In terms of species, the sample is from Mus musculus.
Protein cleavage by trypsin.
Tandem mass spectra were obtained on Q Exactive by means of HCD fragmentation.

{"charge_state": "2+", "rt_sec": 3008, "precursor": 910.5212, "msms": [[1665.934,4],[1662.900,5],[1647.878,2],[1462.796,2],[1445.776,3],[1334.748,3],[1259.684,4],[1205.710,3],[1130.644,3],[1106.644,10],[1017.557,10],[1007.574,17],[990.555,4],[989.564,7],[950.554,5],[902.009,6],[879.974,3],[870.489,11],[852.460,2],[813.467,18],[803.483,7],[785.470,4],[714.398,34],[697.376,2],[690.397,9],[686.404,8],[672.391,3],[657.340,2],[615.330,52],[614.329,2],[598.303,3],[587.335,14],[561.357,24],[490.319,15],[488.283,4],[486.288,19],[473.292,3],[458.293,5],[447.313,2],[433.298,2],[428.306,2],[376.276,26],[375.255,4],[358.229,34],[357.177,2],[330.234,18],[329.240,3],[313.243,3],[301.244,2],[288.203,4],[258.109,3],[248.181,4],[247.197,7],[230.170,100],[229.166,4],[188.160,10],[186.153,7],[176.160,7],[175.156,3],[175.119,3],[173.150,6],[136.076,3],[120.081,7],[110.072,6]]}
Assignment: [TMT6plex]-QQEVVGFLEANK[TMT6plex] (confident)
Mods: a TMT 6/10/11-plex tag on the N-terminus and a TMT 6/10/11-plex tag on K12
Theoretical neutral mass: 1819.0245 Da
Precursor error: +1.8 ppm
Intensity explained: 82%
Backbone bonds with an ion: 11 of 11
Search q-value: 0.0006
Protein match: SH3 domain-binding glutamic acid-rich protein (Sh3bgr, Q9WUZ7)
Position in protein: 20-31
Organism: Mus musculus
Observed mass: 1819.028 Da
Residues whose order the peaks leave open: none
Matched peaks: 120.081 (immonium F), 230.170 (intact tag), 258.109 (int(QE)), 330.234 (a1+), 357.177 (int(QEV)), 358.229 (b1+), 376.276 (y1+), 458.293 (a2+), 473.292 (y2-NH3+), 486.288 (b2+), 490.319 (y2+), 561.357 (y3+), 587.335 (a3+), 598.303 (b3-NH3+), 615.330 (b3+), 672.391 (y4-H2O+), 686.404 (a4+), 690.397 (y4+), 697.376 (b4-NH3+), 714.398 (b4+), 785.470 (y5-H2O+), 803.483 (y5+), 813.467 (b5+), 870.489 (b6+), 902.009 (parent-NH3++), 950.554 (y6+), 989.564 (y7-H2O+), 990.555 (y7-NH3+), 1007.574 (y7+), 1017.557 (b7+), 1106.644 (y8+), 1130.644 (b8+), 1205.710 (y9+), 1259.684 (b9+), 1334.748 (y10+), 1445.776 (y11-NH3+)